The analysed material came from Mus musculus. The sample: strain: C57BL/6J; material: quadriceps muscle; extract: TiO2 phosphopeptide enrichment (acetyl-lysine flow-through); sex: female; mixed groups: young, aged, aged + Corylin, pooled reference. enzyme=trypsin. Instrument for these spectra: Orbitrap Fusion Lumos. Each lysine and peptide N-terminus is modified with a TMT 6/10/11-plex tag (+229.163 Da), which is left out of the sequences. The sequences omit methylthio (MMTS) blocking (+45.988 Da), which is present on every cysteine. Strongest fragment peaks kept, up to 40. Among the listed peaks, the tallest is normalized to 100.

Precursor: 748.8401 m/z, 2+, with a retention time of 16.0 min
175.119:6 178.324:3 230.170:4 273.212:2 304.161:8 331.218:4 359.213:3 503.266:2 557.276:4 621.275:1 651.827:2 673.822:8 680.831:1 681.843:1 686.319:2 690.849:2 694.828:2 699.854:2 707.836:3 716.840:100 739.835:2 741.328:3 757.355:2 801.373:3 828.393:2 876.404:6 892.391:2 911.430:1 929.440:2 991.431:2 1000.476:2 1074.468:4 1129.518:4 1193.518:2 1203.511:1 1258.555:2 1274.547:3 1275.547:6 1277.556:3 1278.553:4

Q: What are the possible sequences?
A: EM(ox)DEAATAEER (confidence 99%)

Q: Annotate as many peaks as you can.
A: parent-CH4SO²⁺ = 716.840, y2 = 304.161, y8 = 876.404, y1 = 175.119, b3-CH4SO = 557.276, a1 = 331.218, y10-CH4SO = 1074.468, b9-CH4SO = 1129.518, intact tag = 230.170, b1 = 359.213, b6-CH4SO = 828.393, b5-CH4SO = 757.355, y9 = 991.431, b7-CH4SO = 929.440, b10-CH4SO = 1258.555, parent-H2O²⁺ = 739.835, b8-CH4SO = 1000.476, b9 = 1193.518, b4-CH4SO = 686.319, b6 = 892.391, b3 = 621.275

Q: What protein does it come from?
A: Eukaryotic translation initiation factor 4 gamma 1 (Eif4g1, Q6NZJ6), residues 871 to 881.

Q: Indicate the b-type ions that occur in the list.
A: b1, b3, b6 and b9.